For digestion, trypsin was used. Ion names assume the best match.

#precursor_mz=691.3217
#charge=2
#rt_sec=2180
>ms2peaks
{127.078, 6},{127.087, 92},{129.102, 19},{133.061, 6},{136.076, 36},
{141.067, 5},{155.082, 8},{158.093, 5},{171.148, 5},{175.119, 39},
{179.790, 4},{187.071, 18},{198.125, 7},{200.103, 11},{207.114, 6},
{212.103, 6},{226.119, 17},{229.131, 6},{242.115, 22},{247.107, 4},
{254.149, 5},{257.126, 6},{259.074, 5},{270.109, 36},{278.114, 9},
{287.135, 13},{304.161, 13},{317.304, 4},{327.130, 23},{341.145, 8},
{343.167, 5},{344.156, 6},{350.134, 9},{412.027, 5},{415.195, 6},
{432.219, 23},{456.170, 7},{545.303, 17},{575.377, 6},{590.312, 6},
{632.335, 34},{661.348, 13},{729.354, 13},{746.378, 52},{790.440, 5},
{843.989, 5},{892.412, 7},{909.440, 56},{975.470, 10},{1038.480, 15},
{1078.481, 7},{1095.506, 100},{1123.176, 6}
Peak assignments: 175.119 (y1 +R) | 304.161 (y2 +E) | 432.219 (y3 +Q) | 545.303 (y4 +L) | 632.335 (y5 +S) | 746.378 (y6 +N) | 909.440 (y7 +Y) | 1038.480 (y8 +E) | 1095.506 (y9 +G) | 287.135 (b2 +DK(carb)) | 344.156 (b3 +G) | 1078.481 (b9) | 158.093 (y1-NH3) | 415.195 (y3-NH3) | 729.354 (y6-NH3) | 892.412 (y7-NH3) | 270.109 (b2-NH3) | 327.130 (b3-NH3) | 456.170 (b4-NH3) | 187.071 (internal GE) | 229.131 (internal K(carb)G) | 278.114 (internal YN) | 350.134 (internal GEY) | 136.076 (immonium Y)
Best candidate: DK(carb)GEYNSLQER
Match probability: 0.65
Competing matches: (carb)-DKGEYNSLQER, 0.20
From protein: Beta-galactosidase (GCM10007049_26880, A0A918Q544) | Residues: 661-671 | Species: Echinicola pacifica | Precursor neutral mass: 1380.629 Da